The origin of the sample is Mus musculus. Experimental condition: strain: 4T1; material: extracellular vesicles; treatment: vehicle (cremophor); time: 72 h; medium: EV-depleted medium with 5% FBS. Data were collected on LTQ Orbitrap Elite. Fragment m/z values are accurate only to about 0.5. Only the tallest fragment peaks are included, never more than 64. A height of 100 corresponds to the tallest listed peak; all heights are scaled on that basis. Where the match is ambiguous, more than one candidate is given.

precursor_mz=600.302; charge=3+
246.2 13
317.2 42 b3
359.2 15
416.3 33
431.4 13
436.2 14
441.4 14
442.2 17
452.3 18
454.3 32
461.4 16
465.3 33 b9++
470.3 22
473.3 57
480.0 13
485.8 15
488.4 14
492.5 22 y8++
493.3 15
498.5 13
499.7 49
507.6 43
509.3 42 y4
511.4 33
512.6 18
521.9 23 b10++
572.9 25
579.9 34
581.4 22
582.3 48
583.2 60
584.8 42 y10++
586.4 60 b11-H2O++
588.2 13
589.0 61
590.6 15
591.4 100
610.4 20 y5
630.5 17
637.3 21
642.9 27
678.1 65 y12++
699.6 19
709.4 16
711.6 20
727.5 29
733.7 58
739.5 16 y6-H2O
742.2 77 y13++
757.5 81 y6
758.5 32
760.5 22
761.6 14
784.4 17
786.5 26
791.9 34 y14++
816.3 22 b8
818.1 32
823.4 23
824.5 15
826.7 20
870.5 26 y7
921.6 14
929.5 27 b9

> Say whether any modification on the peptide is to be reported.
Yes: carbamidomethylation on C1.

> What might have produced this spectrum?
C[Carbamidomethyl]GVQADANLLFTPQHK
Estimated confidence: confident
Alternative assignments: n/a

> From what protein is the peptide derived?
Fermitin family homolog 1 (Fermt1, P59113), residues 80 to 95.

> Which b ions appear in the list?
b3, b8, b9 and b10.